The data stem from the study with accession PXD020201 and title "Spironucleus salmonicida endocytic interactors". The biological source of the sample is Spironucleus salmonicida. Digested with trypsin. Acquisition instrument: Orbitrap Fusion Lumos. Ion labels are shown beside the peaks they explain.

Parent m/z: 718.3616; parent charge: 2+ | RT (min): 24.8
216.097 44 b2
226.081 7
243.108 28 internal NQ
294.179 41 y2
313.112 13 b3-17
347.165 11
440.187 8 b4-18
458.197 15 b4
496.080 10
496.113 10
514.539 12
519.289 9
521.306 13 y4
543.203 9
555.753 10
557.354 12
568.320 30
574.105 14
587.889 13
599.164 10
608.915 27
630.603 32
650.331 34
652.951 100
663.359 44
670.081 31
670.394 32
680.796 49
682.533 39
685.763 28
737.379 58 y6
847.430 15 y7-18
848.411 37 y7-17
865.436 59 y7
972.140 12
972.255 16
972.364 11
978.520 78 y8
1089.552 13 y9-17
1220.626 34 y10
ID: TNNQLQTDNLFK
Estimated confidence: firm, 99%
Alternative assignments: nothing close
Molecular formula: C61H98N18O22 | Calculated mass: 1434.7103 Da | Precursor mass error: -1.2 ppm | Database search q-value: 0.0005 | Species: Spironucleus salmonicida | Order taken from the database: T1-N2, N3-Q4, T7-D8, N9-L10, F11-K12